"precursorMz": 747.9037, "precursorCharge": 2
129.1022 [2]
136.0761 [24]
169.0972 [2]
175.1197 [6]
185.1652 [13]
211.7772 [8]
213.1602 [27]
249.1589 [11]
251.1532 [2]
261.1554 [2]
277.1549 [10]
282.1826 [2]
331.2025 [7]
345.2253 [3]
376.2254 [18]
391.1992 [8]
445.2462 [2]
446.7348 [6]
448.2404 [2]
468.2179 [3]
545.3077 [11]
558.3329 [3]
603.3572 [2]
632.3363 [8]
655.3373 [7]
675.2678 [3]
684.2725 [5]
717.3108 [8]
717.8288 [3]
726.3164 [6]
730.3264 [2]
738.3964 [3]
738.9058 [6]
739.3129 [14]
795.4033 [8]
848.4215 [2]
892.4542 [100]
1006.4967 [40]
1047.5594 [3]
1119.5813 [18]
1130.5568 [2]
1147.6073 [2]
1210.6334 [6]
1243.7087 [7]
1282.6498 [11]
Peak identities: {"175.1197": "y1+ +R", "545.3077": "y5+", "632.3363": "y6+ +S", "795.4033": "y7+ +Y", "892.4542": "y8+ +P", "446.7348": "y8++", "1006.4967": "y9+ +N", "1119.5813": "y10+ +L", "1282.6498": "y11+ +Y", "213.1602": "b2+ +VL", "376.2254": "b3+ +Y", "603.3572": "b5+ +LN", "1047.5594": "b9+", "185.1652": "a2+", "738.9058": "precursor-H2O++", "169.0972": "int. PA", "249.1589": "int. LY-CO", "277.1549": "int. LY", "391.1992": "int. YLN", "136.0761": "immonium Y"}
Ranked matches:
1. VLYLNPYSPATTR - 0.99
Mods: none | Elemental formula: C69H107N17O20 | Mass error: +3.4 ppm | Intensity explained: 75% | Bonds covered: 9 of 12 | Organism: Brucella abortus | Observed mass: 1493.793 Da | Order not fixed by the main ion series: V1-L2, A10-T12

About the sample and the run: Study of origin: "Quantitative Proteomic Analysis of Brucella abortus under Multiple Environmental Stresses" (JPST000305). The sample was obtained from Brucella abortus. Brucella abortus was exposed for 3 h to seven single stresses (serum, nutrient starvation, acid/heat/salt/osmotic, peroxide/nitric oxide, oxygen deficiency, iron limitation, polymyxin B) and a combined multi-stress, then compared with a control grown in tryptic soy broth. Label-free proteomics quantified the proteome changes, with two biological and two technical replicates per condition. Sample details: strain: 104-M; material: cells. Peptides were produced with trypsin as the protease. The mass spectrometer was Q Exactive.